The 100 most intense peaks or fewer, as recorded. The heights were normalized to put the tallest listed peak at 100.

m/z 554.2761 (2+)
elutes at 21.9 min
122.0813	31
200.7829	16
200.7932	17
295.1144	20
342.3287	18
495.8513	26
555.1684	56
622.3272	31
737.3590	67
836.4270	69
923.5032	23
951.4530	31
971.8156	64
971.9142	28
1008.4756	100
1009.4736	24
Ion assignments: 1008.4756 -> y9, 836.4270 -> y7, 737.3590 -> y6, 622.3272 -> y5, 951.4530 -> y8, 1009.4736 -> y9 iso1
Matches:
  VGDVDFNSVR, 0.99
Elemental formula: C47H74N14O17 | Theoretical neutral mass: 1106.5356 Da | Precursor mass error: +1.8 ppm | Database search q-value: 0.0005 | Measured neutral mass: 1106.538 Da

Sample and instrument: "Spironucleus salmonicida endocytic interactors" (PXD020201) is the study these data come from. The sample was prepared from Spironucleus salmonicida. Sample details: extract: native anti-HA co-immunoprecipitation eluate. The proteins underwent trypsin digestion. Instrument: Orbitrap Fusion Lumos.